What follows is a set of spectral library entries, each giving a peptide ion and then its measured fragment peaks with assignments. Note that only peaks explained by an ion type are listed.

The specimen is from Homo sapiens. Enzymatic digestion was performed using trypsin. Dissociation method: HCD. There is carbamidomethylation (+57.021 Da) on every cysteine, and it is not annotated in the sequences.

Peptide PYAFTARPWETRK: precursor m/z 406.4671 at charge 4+
102.055/11 = E immonium
120.081/93 = F immonium
129.102/42 = y1-H2O
130.086/15 = y1-NH3
136.076/100 = Y immonium
147.113/35 = y1
159.091/10 = W immonium
191.117/19 = internal AF-CO
202.634/12 = y3++
207.112/41 = internal YA-CO
219.113/8 = internal AF
233.128/43 = a2
235.107/15 = internal YA
261.123/23 = b2
332.160/34 = b3
401.965/9 = prec-H2O++++
402.212/5 = prec-NH3++++
404.260/26 = y3
431.235/7 = y10+++
461.214/32 = b4-H2O
486.772/7 = y7++
513.283/6 = y8-H2O++
522.290/47 = y8++
533.302/9 = y4
563.811/7 = y9-H2O++
564.304/16 = y9-NH3++
572.814/72 = y9++
637.341/14 = y10-H2O++
646.349/68 = y10++
681.865/34 = y11++
816.430/10 = y6
Confidence: 0.99